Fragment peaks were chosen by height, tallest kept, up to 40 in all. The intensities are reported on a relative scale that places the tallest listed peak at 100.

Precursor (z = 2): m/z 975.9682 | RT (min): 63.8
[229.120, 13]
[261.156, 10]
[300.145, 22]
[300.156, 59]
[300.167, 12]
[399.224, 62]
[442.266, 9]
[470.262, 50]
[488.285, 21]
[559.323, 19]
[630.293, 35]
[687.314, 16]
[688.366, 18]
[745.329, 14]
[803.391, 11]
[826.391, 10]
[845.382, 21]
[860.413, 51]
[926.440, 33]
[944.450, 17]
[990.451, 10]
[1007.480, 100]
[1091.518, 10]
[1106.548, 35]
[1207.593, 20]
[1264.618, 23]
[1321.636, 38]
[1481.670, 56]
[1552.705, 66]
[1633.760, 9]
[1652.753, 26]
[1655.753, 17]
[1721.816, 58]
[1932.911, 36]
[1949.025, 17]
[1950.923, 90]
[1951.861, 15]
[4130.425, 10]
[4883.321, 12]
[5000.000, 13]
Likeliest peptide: DIAVAC(cam)GGTVFGDEANLNK - 0.99
Modified residues: carbamidomethylation on C6
Calculated mass: 1949.9153 Da
Cleavages seen: 15 of 18
Observed mass: 1949.922 Da
Residues whose order the peaks leave open: D1-I2, N16-L17, N18-K19
Peaks accounted for: b2 at 229.120, y2 at 261.156, b3 at 300.156, b4 at 399.224, a5 at 442.266, b5 at 470.262, y4 at 488.285, y5 at 559.323, b6 at 630.293, b7 at 687.314, y6 at 688.366, y7 at 803.391, y16++ at 826.391, b9 at 845.382, y8 at 860.413, b10-H2O at 926.440, b10 at 944.450, y9-NH3 at 990.451, y9 at 1007.480, b11 at 1091.518, y10 at 1106.548, y11 at 1207.593, y12 at 1264.618, y13 at 1321.636, y14 at 1481.670, y15 at 1552.705, y16-H2O at 1633.760, prec at 1950.923

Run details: The sample originates from Adineta vaga. Digestion was done with trypsin. Instrument | timsTOF Pro.